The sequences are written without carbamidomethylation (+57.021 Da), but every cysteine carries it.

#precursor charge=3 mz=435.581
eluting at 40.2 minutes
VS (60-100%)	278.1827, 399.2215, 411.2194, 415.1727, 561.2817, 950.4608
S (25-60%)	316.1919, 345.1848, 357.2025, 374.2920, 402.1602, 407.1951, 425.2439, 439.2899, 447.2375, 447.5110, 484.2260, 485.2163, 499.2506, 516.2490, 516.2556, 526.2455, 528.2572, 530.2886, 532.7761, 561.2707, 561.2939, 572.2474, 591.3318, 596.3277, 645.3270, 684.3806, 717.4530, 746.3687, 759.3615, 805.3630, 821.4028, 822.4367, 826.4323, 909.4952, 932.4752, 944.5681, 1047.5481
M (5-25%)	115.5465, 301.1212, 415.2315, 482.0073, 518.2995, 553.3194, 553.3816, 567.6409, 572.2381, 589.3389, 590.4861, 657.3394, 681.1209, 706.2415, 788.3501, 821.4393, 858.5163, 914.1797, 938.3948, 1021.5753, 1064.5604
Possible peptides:
1. LKIEFLNYHK: 95%
Mods: none | Elemental formula: C63H97N15O15 | Monoisotopic mass: 1303.7289 Da | Explained intensity: 27% | Bond coverage: 7 of 9 | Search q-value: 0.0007 | Species: Candidatus Lokiarchaeum | Neutral mass: 1303.721 Da
Labelled peaks:
316.19 → b5 2+
411.22 → y6 2+
415.17 → internal NYH
447.24 → y3
518.30 → internal KIEF
528.26 → internal LNYH
561.28 → y4
596.33 → y9 2+
657.34 → y5-NH3
821.44 → y6
858.52 → b7
932.48 → y7-H2O
950.46 → y7
1021.58 → b8

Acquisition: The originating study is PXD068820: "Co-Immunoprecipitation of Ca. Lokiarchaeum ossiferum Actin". The sample was obtained from Candidatus Lokiarchaeum ossiferum. Conditions of this sample: material: formaldehyde-crosslinked cell lysate; treatment: anti-Lokiactin antibody pull-down; extract: immunoprecipitation, on-bead digest. Digestion of the proteins employed trypsin. Instrument = timsTOF HT.